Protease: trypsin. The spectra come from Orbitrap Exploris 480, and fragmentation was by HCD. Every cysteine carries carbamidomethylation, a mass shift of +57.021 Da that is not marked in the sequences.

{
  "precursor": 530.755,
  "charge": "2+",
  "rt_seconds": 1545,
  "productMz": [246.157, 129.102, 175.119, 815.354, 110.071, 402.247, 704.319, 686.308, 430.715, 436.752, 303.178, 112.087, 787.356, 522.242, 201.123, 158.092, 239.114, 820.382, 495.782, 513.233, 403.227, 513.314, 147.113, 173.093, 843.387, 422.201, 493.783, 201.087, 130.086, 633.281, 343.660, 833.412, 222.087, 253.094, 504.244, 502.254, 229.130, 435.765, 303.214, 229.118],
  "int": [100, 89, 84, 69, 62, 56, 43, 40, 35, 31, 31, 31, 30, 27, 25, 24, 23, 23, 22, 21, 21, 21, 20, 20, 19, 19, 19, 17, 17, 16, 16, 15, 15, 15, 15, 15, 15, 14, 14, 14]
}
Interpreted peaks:
- 112.087: imm. R-NH3
- 158.092: y1-NH3
- 173.093: a2
- 175.119: y1
- 201.087: b2
- 229.130: y2-NH3
- 246.157: y2
- 343.660: b6++
- 422.201: y7-NH3++
- 430.715: y7++
- 504.244: y4
- 522.242: p-NH3++
- 633.281: y5
- 686.308: b6
- 704.319: y6
- 787.356: a7
- 815.354: b7
- 843.387: y7-NH3
Proposed peptides:
1. AERAEEEAR (0.99)
PTMs: none | Chemical formula: C41H69N15O18 | Theoretical neutral mass: 1059.4945 Da | Matched intensity: 52% | Residues whose order the peaks leave open: A1-E2